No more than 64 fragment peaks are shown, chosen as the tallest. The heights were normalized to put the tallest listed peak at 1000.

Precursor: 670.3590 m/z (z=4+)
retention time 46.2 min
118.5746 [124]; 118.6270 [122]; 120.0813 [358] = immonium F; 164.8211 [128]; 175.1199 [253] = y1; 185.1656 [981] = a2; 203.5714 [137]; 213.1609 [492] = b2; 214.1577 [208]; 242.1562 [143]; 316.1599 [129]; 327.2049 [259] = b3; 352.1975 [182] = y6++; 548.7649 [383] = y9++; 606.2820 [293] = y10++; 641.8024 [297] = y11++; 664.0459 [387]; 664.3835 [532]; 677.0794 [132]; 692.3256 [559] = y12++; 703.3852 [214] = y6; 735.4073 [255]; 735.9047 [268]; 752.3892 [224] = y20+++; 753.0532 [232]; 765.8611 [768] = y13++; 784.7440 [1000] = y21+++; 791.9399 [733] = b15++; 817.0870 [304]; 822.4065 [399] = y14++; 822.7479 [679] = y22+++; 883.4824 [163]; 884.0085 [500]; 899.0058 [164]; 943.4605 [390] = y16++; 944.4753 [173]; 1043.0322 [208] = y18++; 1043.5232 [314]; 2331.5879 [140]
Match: LVNPGLAKEILFTADMFDAETARR, 0.99
Elemental formula: C119H192N32O36S; Mass error: +6.4 ppm; Explained intensity: 66%; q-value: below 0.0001; Protein match: short-chain-enoyl-CoA hydratase (SAMN02745219_02857, A0A1M6KEN0); Protein positions: 152-175; Measured neutral mass: 2677.407 Da

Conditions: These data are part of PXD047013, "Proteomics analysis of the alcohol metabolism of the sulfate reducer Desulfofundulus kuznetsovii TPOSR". Sample species: Desulfofundulus sp. TPOSR. The sample: strain: TPOSR (DSM 110707); genome: GCF_011393055.1; material: cells; treatment: lactate (20 mM) as electron donor; time: mid-exponential phase. Proteolysis was carried out with trypsin. The measurements used Orbitrap Exploris 480 as the mass spectrometer and HCD for fragmentation.